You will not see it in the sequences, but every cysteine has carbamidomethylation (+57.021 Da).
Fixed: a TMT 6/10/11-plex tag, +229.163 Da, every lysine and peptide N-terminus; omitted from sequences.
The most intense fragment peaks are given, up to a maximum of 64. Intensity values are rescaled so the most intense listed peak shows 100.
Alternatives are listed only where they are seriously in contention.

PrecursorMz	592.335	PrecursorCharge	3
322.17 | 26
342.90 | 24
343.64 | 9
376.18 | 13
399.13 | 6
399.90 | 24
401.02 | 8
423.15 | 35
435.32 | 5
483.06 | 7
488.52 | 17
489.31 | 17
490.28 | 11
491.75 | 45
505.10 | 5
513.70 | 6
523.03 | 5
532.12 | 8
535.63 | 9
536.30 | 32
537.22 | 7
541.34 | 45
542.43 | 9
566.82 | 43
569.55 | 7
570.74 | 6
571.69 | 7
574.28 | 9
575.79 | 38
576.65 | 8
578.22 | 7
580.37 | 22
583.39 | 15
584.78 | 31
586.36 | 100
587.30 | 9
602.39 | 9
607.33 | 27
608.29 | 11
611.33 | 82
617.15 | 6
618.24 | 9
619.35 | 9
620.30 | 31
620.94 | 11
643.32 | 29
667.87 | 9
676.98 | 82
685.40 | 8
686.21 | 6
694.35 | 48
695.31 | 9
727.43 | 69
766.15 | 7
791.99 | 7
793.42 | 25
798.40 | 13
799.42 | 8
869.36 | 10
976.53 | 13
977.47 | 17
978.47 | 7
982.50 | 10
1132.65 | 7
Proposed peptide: SPQTPELVSALTFR - confident, 99%
Modifications: only the fixed ones | Elemental formula: C77[13C]4H132N19[15N]O24 | Intensity explained: 68% | Bonds covered: 8 of 13 | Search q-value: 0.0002 | Protein match: Constitutive coactivator of PPAR-gamma-like protein 2 (FAM120C, Q9NX05) | Observed mass: 1773.983 Da | Residues whose order the peaks leave open: S1-T4, P5-E6, F13-R14
Peak identities: p-H2O^3+ at 586.36, b10-H2O^2+ at 611.33, b11^2+ at 676.98, b12^2+ at 727.43, y6 at 694.35, b8^2+ at 541.34, b7^2+ at 491.75, y10^2+ at 566.82, b9-H2O^2+ at 575.79, y3 at 423.15, y4 at 536.30, b10^2+ at 620.30, b9^2+ at 584.78, b4 at 643.32, y5 at 607.33, y2 at 322.17, y7 at 793.42, y5 iso1 at 608.29, b6 at 869.36, b7 at 982.50, y6 iso1 at 695.31, b11-H2O^2+ at 667.87, y4 iso1 at 537.22, y10 at 1132.65, b13-H2O^2+ at 791.99

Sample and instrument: Origin (species): Homo sapiens. The sample was digested using trypsin. Spectra were acquired by CID fragmentation; the instrument was Orbitrap Fusion. Fragment tolerance: 0.5 m/z.